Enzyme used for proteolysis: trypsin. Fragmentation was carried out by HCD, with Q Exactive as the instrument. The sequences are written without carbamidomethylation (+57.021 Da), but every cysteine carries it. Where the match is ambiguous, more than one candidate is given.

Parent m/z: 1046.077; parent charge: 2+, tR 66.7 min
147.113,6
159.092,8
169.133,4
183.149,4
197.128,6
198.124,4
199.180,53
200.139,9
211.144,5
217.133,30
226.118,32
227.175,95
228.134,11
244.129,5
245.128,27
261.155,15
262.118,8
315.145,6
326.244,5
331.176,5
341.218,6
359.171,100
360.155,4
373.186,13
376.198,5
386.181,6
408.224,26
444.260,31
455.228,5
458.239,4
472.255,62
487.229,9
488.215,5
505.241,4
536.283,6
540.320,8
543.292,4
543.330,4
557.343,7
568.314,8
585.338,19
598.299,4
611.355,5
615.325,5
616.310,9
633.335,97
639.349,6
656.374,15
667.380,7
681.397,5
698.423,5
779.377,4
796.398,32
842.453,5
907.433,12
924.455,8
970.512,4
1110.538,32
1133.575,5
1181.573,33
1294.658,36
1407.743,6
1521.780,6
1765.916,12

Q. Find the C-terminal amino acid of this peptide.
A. That is lysine (K).

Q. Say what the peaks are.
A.
147.113: y1+
261.155: y2+
408.224: y3+
536.283: y4+
633.335: y5+
796.398: y6+
924.455: y7+
1110.538: y8+
1181.573: y9+
1294.658: y10+
1407.743: y11+
1521.780: y12+
1765.916: y14+
227.175: b2+
326.244: b3+
244.129: y2-NH3+
616.310: y5-NH3+
779.377: y6-NH3+
907.433: y7-NH3+
667.380: b6-NH3+
199.180: a2+
169.133: internal VP-CO
197.128: internal VP
198.124: internal PQ-CO
200.139: internal NI-CO
217.133: internal PF-CO
226.118: internal PQ
228.134: internal NI
245.128: internal PF
262.118: internal FN
315.145: internal WQ
341.218: internal NII
359.171: internal PFN
373.186: internal PQF
386.181: internal AWQ
458.239: internal VPFN
472.255: internal PFNI
487.229: internal PQFN
585.338: internal PFNII
656.374: internal PFNIIA
159.092: W immonium

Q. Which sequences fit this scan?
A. ILVPFNIIAWQYPQFNK (confident)